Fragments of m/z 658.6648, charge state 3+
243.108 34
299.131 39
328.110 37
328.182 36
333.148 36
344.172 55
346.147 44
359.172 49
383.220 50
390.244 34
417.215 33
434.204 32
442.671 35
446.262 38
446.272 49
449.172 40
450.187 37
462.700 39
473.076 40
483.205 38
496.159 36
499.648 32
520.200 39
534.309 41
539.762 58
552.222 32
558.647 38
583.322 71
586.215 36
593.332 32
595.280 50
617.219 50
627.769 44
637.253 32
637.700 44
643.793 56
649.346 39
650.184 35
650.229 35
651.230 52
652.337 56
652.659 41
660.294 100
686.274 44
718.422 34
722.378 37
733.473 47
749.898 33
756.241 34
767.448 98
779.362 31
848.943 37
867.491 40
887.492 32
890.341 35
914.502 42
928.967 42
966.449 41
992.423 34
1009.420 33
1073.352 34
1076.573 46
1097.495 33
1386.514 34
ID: QGGFSSTQDTVVALHALSR [moderate, 65%]; else something unlisted [very low, 35%]
Identified fragments:
243.11 → b3
446.27 → y4
583.32 → y5
652.66 → prec-H2O^3+
767.45 → y7
1009.42 → b10

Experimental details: Experimental condition: organism: Macaca fascicularis; material: sperm. The digest was prepared with trypsin. Source instrument: timsTOF Pro.